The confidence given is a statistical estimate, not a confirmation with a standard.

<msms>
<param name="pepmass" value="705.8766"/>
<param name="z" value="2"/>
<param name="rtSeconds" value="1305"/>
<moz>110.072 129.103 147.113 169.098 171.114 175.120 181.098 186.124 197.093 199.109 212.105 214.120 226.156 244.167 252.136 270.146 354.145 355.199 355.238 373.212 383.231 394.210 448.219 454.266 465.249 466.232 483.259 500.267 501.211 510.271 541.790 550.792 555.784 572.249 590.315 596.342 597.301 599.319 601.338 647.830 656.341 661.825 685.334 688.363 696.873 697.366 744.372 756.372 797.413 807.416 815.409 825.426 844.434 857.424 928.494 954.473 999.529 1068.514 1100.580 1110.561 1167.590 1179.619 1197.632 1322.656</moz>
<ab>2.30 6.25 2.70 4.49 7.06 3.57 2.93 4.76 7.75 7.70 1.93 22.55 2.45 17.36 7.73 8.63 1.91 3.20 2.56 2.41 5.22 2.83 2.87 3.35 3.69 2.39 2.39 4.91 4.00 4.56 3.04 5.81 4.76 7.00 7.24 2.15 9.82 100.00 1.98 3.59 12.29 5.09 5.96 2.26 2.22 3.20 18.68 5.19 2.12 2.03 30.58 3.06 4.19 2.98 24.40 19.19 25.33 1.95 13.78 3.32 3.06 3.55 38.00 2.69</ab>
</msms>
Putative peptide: VNPTALAFSHEPK - almost certain
PTMs: none | Precursor mass error: +5.9 ppm | Species: Nitratidesulfovibrio vulgaris
Peak labels:
147.11	y1 +K
244.17	y2 +P
373.21	y3 +E
510.27	y4 +H
597.30	y5 +S
744.37	y6 +F
815.41	y7 +A
928.49	y8 +L
999.53	y9 +A
500.27	y9^2
1100.58	y10 +T
550.79	y10^2
1197.63	y11 +P
599.32	y11^2
656.34	y12^2 +N
214.12	b2 +VN
483.26	b5 +PTA
596.34	b6 +L
1167.59	b11
129.10	y1-18
226.16	y2-18
355.20	y3-18
541.79	y10-18^2
1179.62	y11-18
590.32	y11-18^2
647.83	y12-17^2
197.09	b2-17
394.21	b4-18
465.25	b5-18
466.23	b5-17
186.12	a2
696.87	precursor-18^2
697.37	precursor-17^2
171.11	int(PT-28)
181.10	int(PT-18)
199.11	int(PT)
212.11	int(NP)
252.14	int(PTA-18)
270.15	int(PTA)
354.15	int(SHE)
383.23	int(PTAL)
454.27	int(PTALA)
501.21	int(FSHE)
601.34	int(PTALAF)
110.07	immonium H

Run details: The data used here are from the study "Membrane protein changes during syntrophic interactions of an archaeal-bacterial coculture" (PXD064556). The study covers Nitratidesulfovibrio vulgaris str. Hildenborough and Methanococcus maripaludis S2. Experimental condition: material: whole cells; medium: CCMA medium, anaerobic, 37 °C; time: stationary phase. For digestion, trypsin was used. Measured on Orbitrap Exploris 480 (HCD).